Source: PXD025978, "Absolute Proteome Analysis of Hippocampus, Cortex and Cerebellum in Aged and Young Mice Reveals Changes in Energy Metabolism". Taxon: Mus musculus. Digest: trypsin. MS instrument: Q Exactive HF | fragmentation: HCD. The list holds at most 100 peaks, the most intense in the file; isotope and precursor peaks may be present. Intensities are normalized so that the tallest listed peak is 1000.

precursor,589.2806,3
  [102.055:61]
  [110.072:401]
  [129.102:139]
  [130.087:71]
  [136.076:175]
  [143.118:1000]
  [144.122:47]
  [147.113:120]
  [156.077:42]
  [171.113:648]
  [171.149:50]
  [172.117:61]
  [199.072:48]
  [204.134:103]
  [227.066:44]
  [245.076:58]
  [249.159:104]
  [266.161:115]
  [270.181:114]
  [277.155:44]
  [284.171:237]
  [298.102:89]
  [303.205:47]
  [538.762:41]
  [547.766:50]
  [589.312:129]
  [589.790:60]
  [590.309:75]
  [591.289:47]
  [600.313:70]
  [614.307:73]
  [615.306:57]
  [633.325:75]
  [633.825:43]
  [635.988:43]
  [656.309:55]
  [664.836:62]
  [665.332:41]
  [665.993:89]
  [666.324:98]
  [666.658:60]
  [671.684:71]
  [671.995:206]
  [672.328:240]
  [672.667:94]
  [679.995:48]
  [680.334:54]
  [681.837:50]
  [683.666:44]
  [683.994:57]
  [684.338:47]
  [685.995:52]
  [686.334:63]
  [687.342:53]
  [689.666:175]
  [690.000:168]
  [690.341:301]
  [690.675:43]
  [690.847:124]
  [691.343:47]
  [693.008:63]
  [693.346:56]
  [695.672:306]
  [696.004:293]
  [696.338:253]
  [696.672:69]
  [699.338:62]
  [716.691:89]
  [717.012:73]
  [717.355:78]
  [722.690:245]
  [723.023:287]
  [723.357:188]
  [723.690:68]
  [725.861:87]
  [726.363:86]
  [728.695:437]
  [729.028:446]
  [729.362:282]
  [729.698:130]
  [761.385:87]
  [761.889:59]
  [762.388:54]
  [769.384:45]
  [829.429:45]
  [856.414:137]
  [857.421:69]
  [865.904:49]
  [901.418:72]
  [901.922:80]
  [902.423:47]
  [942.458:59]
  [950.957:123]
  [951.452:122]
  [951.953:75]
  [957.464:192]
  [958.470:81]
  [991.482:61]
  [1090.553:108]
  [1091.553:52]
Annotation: 102.055 = a1; 110.072 = H immonium; 129.102 = y1-18; 130.087 = y1-17; 136.076 = Y immonium; 147.113 = y1; 204.134 = y2; 227.066 = b2-18; 245.076 = b2; 298.102 = b3-18; 303.205 = y3; 633.325 = y11(2+); 633.825 = y11(2+) isotope; 681.837 = y12-17(2+); 690.341 = y12(2+); 690.847 = y12(2+) isotope; 691.343 = y12(2+) 2nd isotope; 725.861 = y13(2+); 726.363 = y13(2+) isotope; 761.385 = y7; 762.388 = y7 isotope
Suggested sequence: EDAANNYARGHYTVGK [near certain, 99%]
Monoisotopic mass: 1764.8180 Da
Mass error: +1.1 ppm
Intensity explained: 19%
Cleavages seen: 8 of 15
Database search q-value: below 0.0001
Source protein: Tubulin alpha-8 chain (Tuba8, Q9JJZ2)
Protein positions: 97-112
Precursor neutral mass: 1764.820 Da